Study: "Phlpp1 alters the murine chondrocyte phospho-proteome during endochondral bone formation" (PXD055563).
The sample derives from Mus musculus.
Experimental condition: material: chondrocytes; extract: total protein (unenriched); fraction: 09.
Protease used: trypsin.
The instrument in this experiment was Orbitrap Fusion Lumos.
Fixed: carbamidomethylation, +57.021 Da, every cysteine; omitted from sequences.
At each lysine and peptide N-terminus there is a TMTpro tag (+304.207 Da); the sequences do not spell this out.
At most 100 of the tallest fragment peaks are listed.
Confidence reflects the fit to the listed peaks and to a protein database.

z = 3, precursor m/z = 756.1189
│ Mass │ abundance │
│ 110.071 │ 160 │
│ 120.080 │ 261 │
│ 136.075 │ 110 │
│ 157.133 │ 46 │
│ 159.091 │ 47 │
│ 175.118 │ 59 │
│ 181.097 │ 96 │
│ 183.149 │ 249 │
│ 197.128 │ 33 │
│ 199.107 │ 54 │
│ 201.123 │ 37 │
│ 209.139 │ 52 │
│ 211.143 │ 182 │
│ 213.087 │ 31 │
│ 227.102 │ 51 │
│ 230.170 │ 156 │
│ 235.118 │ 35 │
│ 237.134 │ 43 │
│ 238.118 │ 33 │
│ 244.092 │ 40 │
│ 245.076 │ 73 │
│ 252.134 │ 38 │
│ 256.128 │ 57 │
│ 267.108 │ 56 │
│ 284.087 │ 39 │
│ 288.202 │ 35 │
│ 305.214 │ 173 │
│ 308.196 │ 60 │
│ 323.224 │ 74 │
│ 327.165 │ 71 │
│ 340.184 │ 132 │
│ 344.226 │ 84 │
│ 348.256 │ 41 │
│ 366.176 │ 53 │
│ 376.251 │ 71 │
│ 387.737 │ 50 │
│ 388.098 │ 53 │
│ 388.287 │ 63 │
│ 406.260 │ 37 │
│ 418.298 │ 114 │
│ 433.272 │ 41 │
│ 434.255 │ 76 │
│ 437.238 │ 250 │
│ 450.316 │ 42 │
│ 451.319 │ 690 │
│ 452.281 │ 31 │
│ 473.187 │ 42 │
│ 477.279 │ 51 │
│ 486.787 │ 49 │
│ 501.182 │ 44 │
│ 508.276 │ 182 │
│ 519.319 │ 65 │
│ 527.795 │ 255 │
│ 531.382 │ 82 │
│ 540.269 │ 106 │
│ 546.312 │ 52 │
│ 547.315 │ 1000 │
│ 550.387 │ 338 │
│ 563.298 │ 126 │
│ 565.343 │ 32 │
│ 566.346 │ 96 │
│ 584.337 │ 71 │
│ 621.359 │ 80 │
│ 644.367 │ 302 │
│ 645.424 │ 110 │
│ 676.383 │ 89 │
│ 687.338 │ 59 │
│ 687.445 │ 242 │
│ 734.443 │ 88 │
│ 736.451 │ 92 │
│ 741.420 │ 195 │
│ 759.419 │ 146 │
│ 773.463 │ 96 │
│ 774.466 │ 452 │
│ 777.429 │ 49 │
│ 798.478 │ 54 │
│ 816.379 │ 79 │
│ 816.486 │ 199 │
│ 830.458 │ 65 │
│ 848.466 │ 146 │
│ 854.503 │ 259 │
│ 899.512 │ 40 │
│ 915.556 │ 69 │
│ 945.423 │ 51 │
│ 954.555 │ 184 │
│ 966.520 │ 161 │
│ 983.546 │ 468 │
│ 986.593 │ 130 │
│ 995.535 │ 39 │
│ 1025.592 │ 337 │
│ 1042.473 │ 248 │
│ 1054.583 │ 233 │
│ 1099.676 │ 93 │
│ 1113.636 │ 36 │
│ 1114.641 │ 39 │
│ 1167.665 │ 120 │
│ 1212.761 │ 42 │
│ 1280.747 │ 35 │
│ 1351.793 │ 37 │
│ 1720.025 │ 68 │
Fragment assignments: 110.07 (H immonium); 183.15 (int(PL-28)); 209.14 (int(HV-28)); 211.14 (int(PL)); 237.13 (int(HV)); 267.11 (int(EH)); 305.21 (whole tag); 308.20 (int(PPL)); 340.18 (int(PLE)); 344.23 (y3^2); 348.26 (a1); 366.18 (int(VEH)); 376.25 (b1); 433.27 (b2); 437.24 (int(PPLE)); 451.32 (y1); 508.28 (int(PPLEA)); 519.32 (a3); 547.32 (b3); 550.39 (y2); 621.36 (int(PPLEAL)); 644.37 (b4); 687.45 (y3); 741.42 (b5); 798.48 (y4-18); 816.49 (y4); 854.50 (b6); 899.51 (b15-18^2); 915.56 (y5); 966.52 (b7-17); 983.55 (b7); 986.59 (y6); 1054.58 (b8); 1099.68 (y7); 1167.67 (b9); 1212.76 (y8); 1280.75 (b10); 1351.79 (b11); 1720.03 (y13)
Match: AGNPPLEALLAVEHVK
Estimated confidence: firm, 99%
Mods: only the fixed ones | Monoisotopic mass: 2265.3342 Da | Mass error: +0.3 ppm | Explained intensity: 56% | Bond coverage: 15 of 15 | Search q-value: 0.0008 | From protein: Bifunctional glutamate/proline--tRNA ligase (Eprs1, Q8CGC7) | Species: Mus musculus | Neutral mass: 2265.335 Da | Specificity: one end was not made by the enzyme | Order taken from the database: none